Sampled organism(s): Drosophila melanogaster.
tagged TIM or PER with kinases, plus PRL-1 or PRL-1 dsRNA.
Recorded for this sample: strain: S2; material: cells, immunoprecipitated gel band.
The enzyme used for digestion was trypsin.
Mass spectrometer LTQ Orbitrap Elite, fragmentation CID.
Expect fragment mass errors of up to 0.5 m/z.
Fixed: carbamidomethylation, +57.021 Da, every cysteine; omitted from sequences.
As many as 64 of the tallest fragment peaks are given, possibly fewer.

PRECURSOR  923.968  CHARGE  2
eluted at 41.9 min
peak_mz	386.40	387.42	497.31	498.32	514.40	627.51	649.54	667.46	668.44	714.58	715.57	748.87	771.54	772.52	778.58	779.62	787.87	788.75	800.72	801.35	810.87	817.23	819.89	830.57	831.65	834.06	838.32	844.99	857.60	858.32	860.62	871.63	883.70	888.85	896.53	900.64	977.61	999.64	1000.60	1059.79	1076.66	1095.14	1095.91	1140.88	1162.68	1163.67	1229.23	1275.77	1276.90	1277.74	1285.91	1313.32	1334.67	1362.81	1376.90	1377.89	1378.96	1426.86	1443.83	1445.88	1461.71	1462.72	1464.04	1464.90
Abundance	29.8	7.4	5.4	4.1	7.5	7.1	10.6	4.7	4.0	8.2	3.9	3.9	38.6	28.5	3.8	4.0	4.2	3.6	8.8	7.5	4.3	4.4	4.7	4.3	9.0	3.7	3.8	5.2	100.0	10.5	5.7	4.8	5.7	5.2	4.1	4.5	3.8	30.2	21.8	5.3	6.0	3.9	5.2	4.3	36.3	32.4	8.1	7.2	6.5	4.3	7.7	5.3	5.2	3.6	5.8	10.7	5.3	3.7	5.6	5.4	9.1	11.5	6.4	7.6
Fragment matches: 386.40: y3 +PNR | 514.40: y4 +Q | 627.51: y5 +L | 714.58: y6 +S | 771.54: y7 +G | 900.64: y8 +E | 999.64: y9 +V | 1162.68: y10 +Y | 1275.77: y11 +L | 1376.90: y12 +T | 1076.66: b10 | 1461.71: b14 | 497.31: y4-NH3 | 1445.88: y13-H2O | 667.46: b7-H2O | 830.57: b8-H2O | 1443.83: b14-H2O | 387.42: y3+i | 715.57: y6+i | 1000.60: y9+i | 1163.67: y10+i | 1276.90: y11+i
Putative peptide: GPTQSTLYVEGSLQPNR [almost certain]
Source protein: Tequila, isoform G (teq, Q9VSU2); Location: 1619-1635; Taxon: Drosophila melanogaster; Measured neutral mass: 1845.921 Da; Order taken from the database: G1-S5, P15-R17